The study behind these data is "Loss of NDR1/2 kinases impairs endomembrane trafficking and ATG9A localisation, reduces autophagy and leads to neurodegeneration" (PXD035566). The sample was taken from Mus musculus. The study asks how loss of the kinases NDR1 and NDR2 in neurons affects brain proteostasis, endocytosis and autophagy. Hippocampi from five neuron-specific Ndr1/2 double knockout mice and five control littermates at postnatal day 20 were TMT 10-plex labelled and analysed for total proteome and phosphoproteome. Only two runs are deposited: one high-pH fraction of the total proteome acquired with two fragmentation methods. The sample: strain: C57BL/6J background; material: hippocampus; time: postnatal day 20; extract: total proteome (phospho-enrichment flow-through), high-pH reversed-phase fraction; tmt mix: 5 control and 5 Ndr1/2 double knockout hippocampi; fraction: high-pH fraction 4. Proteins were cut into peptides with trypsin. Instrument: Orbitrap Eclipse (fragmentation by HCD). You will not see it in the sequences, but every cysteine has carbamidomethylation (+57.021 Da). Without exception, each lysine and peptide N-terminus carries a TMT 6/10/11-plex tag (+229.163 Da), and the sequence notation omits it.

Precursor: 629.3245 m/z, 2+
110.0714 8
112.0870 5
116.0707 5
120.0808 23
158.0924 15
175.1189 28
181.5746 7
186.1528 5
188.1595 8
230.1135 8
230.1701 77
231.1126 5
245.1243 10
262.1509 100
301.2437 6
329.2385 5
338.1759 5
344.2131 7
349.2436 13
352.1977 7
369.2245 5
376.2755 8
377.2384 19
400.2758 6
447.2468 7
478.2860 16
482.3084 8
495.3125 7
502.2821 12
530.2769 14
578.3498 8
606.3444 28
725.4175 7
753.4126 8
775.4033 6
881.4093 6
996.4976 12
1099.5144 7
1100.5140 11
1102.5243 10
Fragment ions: 175.1189 [y1 +R], 262.1509 [y2 +S], 881.4093 [y7], 377.2384 [b1 +F], 478.2860 [b2 +T], 606.3444 [b3 +Q], 753.4126 [b4 +F], 996.4976 [b6 +QD], 158.0924 [y1-NH3], 245.1243 [y2-NH3], 349.2436 [a1], 578.3498 [a3], 725.4175 [a4], 230.1135 [int(TQ)], 112.0870 [immonium R-NH3], 120.0808 [immonium F], 230.1701 [whole tag]
Best candidate: FTQFQDSR (very high)
PTMs: only the fixed ones
Monoisotopic mass: 1256.6352 Da
Matched intensity: 69%
Backbone bonds with an ion: 6 of 7
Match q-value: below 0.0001
Taxon: Mus musculus